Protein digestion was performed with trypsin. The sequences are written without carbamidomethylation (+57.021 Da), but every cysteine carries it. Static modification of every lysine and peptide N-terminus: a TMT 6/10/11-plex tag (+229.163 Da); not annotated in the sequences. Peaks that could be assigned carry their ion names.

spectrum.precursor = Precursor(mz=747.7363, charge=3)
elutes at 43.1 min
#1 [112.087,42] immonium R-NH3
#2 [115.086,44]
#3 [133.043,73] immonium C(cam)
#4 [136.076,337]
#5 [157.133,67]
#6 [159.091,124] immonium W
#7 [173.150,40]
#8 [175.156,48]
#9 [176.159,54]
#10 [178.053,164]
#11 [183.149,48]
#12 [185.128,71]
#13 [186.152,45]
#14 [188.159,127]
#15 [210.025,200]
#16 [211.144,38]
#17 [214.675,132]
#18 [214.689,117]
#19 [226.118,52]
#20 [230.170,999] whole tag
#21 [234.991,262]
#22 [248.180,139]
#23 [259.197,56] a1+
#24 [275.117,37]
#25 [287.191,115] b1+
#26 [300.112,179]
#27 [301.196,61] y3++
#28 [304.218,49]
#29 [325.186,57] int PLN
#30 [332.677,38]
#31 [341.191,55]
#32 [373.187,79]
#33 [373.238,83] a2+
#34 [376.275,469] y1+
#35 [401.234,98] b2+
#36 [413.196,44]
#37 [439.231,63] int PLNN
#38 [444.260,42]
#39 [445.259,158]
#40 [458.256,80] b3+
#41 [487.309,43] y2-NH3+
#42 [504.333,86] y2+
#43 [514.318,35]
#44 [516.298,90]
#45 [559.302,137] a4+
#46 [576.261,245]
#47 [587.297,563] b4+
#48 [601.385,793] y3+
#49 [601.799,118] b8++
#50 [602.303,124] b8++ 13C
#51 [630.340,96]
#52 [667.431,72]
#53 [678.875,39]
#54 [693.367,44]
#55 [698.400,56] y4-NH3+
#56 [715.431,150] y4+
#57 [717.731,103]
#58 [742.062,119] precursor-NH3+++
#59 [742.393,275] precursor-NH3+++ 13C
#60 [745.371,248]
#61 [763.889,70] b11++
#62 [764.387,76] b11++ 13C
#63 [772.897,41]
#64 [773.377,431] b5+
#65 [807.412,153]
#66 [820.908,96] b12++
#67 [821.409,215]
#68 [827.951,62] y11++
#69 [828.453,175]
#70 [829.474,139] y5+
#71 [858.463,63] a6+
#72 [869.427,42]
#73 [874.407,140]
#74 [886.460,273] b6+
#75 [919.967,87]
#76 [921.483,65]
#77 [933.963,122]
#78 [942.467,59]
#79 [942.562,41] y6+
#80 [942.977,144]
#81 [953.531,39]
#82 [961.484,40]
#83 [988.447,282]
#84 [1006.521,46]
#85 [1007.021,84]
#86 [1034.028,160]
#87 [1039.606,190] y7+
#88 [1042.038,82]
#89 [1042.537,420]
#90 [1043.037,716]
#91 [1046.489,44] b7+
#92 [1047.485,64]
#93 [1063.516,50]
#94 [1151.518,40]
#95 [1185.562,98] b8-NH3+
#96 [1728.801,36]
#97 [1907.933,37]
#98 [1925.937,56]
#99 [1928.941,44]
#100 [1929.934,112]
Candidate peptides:
1) GNGEWICRPLNNPQK - 99%
Mods: only the fixed ones | Monoisotopic mass: 2240.1890 Da | Intensity explained: 47% | Bonds covered: 14 of 14 | Observed mass: 2240.187 Da | Stretches of unproven order: none